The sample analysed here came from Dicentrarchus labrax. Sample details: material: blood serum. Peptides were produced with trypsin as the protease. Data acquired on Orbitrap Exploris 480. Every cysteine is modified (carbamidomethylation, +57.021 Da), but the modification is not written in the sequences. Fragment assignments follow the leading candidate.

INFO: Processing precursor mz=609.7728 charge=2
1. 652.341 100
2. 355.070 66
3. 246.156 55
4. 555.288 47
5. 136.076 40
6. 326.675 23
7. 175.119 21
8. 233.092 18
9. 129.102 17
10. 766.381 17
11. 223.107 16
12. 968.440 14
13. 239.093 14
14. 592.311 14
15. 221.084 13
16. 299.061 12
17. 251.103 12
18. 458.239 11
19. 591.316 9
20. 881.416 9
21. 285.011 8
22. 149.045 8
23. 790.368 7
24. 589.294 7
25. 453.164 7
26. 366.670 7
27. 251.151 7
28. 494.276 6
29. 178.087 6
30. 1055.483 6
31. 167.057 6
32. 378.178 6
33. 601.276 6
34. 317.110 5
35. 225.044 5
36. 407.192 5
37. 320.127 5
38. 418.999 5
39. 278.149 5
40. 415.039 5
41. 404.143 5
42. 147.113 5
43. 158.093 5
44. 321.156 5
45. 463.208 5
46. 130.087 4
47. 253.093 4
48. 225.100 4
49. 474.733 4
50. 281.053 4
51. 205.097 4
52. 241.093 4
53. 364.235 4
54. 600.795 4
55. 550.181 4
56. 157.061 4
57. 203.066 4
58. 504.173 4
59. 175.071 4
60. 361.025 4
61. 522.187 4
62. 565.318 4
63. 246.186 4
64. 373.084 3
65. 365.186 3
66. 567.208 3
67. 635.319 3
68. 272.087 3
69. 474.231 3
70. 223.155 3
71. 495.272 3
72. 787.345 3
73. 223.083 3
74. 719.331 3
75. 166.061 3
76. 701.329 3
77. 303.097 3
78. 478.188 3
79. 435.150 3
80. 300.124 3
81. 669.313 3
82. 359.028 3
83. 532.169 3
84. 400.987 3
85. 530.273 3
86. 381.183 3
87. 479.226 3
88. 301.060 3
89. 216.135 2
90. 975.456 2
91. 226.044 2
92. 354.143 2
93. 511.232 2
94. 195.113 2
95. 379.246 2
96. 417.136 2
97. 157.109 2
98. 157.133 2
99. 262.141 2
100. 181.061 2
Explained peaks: immonium Y = 136.076; int. SS-H2O = 157.061; y1-H2O+ = 157.109; y1-NH3+ = 158.093; int. SS = 175.071; y1+ = 175.119; int. PP = 195.113; int. SD = 203.066; a2+ = 223.107; b2-H2O+ = 233.092; y2+ = 246.156; b2+ = 251.103; y5++ = 278.149; int. SDN = 317.110; b3-H2O+ = 320.127; y6++ = 326.675; int. SSDN = 404.143; int. PPPD = 407.192; b4-H2O+ = 435.150; b4+ = 453.164; y4+ = 458.239; b5-NH3+ = 550.181; y5+ = 555.288; b5+ = 567.208; y6-NH3+ = 635.319; y6+ = 652.341; y7+ = 766.381; y8+ = 881.416; y9+ = 968.440; y10+ = 1055.483
Hits: {"YSSDNPPPDAR": "99%"}
PTMs: none
Molecular formula: C51H75N15O20
Mass error: -0.2 ppm
Bond coverage: 9 of 10
Residues whose order the peaks leave open: P8-D9